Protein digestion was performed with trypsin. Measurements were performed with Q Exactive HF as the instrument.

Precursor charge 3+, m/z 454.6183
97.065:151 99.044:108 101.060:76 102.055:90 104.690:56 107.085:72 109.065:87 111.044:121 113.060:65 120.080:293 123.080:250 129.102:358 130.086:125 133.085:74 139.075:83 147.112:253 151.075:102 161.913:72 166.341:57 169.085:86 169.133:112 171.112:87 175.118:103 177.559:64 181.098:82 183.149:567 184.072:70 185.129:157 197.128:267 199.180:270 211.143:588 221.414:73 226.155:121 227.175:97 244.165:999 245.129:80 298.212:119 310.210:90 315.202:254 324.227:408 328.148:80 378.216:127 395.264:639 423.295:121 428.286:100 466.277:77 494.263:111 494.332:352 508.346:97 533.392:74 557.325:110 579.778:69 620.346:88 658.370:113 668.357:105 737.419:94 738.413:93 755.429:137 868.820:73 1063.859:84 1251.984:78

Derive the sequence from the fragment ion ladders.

The precursor, m/z 454.6183 with charge state 3+, has neutral mass 1360.833 Da.

The y series goes from the C-terminus, and its starting value is water plus a proton (19.018):
y1 147.112: +128.094 = K
y2 244.165: +97.053 = P
y3 315.202: +71.037 = A
y4 428.286: +113.084 = L/I
y5 557.325: +129.039 = E
y6 658.370: +101.045 = T
y7 755.429: +97.059 = P
From the end of the y ladder to the whole peptide (MH+): 606.41 = a stretch of undetermined residues

b ions: N-terminus first, starting mass one proton (1.007):
b2 197.128: +196.121 = a gap (could be P + V, in either order)
b3 310.210: +113.082 = L/I
b4 423.295: +113.085 = L/I
b5 494.332: +71.037 = A

Given the precursor mass, the b ion at 494.332 and the y ion at 755.429 break bonds that are 113.09 apart: L/I

What the steps support is <gap 196.121>LLALPTELAPK; they leave the rest open. L = Leu or Ile.

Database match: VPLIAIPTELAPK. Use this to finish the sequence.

196.121: VP, 196.121 by calculation
Whole peptide: calculated 1360.833 Da, measured 1360.833.

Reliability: 99%
Interpreted peaks: 102.055 immonium E; 129.102 y1-H2O; 130.086 y1-NH3; 147.112 y1; 169.133 a2; 197.128 b2; 226.155 y2-H2O; 244.165 y2; 298.212 internal-LIA; 310.210 b3; 315.202 y3; 324.227 internal-PLI; 328.148 internal-PTE; 378.216 y7²⁺; 395.264 internal-PLIA; 423.295 b4; 428.286 y4; 494.332 b5; 508.346 internal-PLIAI; 557.325 y5; 658.370 y6; 737.419 y7-H2O; 755.429 y7